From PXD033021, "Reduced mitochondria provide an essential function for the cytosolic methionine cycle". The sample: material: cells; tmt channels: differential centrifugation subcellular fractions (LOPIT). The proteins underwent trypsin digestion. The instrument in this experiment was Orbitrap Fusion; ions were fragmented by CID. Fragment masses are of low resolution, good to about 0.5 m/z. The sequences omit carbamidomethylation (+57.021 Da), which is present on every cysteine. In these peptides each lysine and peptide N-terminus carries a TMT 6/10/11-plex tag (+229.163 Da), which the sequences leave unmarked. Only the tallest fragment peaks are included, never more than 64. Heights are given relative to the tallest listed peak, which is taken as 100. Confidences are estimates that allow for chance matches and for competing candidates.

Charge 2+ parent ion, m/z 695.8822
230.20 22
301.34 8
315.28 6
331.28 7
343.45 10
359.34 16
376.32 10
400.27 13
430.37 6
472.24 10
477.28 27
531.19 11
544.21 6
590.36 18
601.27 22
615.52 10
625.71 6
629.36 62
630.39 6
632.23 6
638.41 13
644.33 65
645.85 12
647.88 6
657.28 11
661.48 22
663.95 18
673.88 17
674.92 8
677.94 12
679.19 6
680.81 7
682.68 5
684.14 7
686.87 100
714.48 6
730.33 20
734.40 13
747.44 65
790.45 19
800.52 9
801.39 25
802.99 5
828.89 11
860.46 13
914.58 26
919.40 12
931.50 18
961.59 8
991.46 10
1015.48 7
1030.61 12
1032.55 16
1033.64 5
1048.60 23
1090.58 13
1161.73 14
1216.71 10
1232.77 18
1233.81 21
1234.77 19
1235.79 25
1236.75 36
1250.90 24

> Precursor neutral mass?
Computed: 1389.750 Da. Method: (m/z − 1.00728) × 2.

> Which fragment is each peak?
[(644.33, "y6+"), (991.46, "y9+"), (1090.58, "y10+"), (301.34, "b1+"), (400.27, "b2+"), (632.23, "b4+"), (747.44, "b5+"), (931.50, "b7+"), (1030.61, "b8+"), (1216.71, "b10+"), (531.19, "y5+ or b3+"), (860.46, "y8+ or b6+"), (686.87, "p-H2O++")]

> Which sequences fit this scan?
AVMTDLAVGER
Estimated confidence: 0.99
Alternative assignments: n/a

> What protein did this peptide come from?
Narbonolide/10-deoxymethynolide synthase PikA1 (PAPYR_8948, A0ABQ8U9J5), residues 8618 to 8628.